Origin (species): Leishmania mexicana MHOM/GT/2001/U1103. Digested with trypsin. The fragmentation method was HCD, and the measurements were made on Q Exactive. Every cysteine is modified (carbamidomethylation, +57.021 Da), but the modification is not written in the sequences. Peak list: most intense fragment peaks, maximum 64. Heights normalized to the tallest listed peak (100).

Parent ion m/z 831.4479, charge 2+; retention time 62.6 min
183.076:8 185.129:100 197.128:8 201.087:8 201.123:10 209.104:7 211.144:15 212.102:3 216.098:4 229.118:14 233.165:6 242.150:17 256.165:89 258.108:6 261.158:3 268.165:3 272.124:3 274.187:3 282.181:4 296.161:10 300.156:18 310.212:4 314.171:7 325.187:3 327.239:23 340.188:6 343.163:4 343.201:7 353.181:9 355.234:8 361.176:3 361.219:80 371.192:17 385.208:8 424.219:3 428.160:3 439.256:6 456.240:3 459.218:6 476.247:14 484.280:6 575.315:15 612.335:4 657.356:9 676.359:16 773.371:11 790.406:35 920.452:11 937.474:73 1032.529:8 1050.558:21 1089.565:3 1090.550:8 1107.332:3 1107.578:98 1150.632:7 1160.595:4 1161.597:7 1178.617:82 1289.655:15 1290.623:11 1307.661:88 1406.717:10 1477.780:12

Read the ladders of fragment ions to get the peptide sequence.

With m/z 831.4479 and charge 2+, the precursor has a neutral mass of 1660.881 Da.

y ladder (C-terminus first), start = water + proton (19.018):
y2 274.187: +255.169 = possibly R + V (order not shown)
y3 361.219: +87.032 = S
y4 476.247: +115.028 = D
y5 575.315: +99.068 = V
y6 676.359: +101.044 = T
y7 790.406: +114.047 = N
y8 937.474: +147.068 = F
y9 1050.558: +113.084 = L/I
y10 1107.578: +57.020 = G
y11 1178.617: +71.039 = A
y12 1307.661: +129.044 = E
y13 1406.717: +99.056 = V
The gap from the last y ion to the whole peptide (MH+) is 255.17, which corresponds to possibly R + V (order not shown)

b ladder from the N-terminus, baseline proton = 1.007:
b2 185.129: +184.122 = possibly A + L/I (order not shown)
b3 256.165: +71.036 = A
b4 355.234: +99.069 = V
b5 484.280: +129.046 = E
b(n) 612.335: +128.055 = possibly Q, or A + G (order not shown)

Sequence with mass gaps: {184.122}AVEAGLFNTVDS{255.169}. Leu and Ile weigh the same, so both are written L.

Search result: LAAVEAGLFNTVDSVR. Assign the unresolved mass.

Gap 184.122 -> LA (184.121)
Gap 255.169 -> VR (255.170)
The whole peptide comes to 1660.878 Da, against 1660.881 measured.

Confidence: secure, 99%
Ion assignments: internal-EA-H2O at 183.08; b2 at 185.13; internal-EA at 201.09; internal-TV at 201.12; internal-NT at 216.10; internal-VE at 229.12; internal-LF-CO at 233.17; internal-AAV at 242.15; b3 at 256.17; internal-EAG at 258.11; internal-LF at 261.16; y2 at 274.19; internal-AVE at 300.16; a4 at 327.24; b4 at 355.23; y3 at 361.22; internal-AAVE at 371.19; y4-NH3 at 459.22; y4 at 476.25; b5 at 484.28; y5 at 575.32; b7 at 612.34; y6 at 676.36; y7 at 790.41; y8-NH3 at 920.45; y8 at 937.47; y9 at 1050.56; y10-H2O at 1089.57; y10-NH3 at 1090.55; y10 at 1107.58; y11-NH3 at 1161.60; y11 at 1178.62; y12-H2O at 1289.66; y12-NH3 at 1290.62; y12 at 1307.66; y13 at 1406.72